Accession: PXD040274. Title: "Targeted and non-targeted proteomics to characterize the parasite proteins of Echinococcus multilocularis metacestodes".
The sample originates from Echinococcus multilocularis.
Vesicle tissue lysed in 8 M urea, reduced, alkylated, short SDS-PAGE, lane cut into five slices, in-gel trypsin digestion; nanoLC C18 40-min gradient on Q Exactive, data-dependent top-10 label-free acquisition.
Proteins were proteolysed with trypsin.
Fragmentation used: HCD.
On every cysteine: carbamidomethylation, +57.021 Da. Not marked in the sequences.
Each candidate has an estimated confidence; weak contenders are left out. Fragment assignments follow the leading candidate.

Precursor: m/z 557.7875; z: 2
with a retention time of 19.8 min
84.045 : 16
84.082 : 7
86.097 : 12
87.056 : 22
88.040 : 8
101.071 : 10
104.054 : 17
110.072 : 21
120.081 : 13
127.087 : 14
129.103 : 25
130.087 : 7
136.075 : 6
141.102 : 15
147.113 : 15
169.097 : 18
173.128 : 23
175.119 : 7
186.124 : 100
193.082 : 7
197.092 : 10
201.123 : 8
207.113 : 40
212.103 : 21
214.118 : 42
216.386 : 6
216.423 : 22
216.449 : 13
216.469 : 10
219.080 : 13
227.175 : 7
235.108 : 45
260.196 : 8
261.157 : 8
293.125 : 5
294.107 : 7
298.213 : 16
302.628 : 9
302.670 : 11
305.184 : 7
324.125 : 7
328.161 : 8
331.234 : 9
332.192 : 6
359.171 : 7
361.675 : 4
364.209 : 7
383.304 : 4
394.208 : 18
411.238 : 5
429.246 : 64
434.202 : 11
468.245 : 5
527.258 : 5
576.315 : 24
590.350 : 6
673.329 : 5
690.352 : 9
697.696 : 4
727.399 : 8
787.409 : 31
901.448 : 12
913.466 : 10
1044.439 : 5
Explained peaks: y1+ +K = 147.113; y3+ +GG = 261.157; y4+ +A = 332.192; y5+ +P = 429.246; y6+ +F = 576.315; y7+ +N = 690.352; y8+ +P = 787.409; y8++ = 394.208; y9+ +N = 901.448; b2+ +NV = 214.118; b3+ +N = 328.161; y1-H2O+ = 129.103; y1-NH3+ = 130.087; y7-NH3+ = 673.329; b2-NH3+ = 197.092; a1+ = 87.056; a2+ = 186.124; internal PA-CO = 141.102; internal PA = 169.097; internal NP = 212.103; internal PNF = 359.171; internal PNFPA = 527.258; K-NH3 immonium = 84.082; F immonium = 120.081
Sequence: NVNPNFPAGGK
Reliability: firm
Also possible: none in contention
Explained intensity: 52%
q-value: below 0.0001
From protein: NADH cytochrome b5 reductase 3 (EmuJ_000865900, A0A068YCN9)